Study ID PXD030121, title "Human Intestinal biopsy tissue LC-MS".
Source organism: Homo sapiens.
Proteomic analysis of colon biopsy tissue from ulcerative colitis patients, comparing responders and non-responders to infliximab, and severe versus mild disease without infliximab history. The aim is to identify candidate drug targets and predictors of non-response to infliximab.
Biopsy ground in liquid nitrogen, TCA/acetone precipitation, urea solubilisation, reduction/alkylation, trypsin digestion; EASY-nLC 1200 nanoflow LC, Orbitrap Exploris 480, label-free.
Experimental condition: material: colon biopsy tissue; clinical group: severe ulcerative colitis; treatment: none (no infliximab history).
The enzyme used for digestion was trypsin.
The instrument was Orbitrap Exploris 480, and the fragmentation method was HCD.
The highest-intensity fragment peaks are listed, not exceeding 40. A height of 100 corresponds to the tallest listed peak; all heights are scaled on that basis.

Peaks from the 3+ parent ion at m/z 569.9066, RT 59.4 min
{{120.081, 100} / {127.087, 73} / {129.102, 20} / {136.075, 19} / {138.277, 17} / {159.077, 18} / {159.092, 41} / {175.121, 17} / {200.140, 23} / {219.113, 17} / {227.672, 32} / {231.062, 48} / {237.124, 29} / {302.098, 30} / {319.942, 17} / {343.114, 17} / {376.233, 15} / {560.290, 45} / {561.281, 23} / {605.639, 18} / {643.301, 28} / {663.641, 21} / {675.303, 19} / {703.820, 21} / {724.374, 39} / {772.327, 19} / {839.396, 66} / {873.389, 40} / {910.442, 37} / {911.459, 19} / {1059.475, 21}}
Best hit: DDAFAEWTEMAHER (confident)
Mods: none
Elemental formula: C73H102N20O26S
Theoretical neutral mass: 1706.6995 Da
Backbone bonds with an ion: 7 of 13
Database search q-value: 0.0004
From protein: Protein wntless homolog (WLS, Q5T9L3)
Species: Homo sapiens
Stretches of unproven order: F4-E6, M10-E13
Ions assigned: 120.081 [imm. F], 159.092 [imm. W], 175.121 [y1+], 231.062 [b2+], 302.098 [b3+], 643.301 [y5+], 703.820 [y11++], 772.327 [y6+], 873.389 [y7+], 1059.475 [y8+]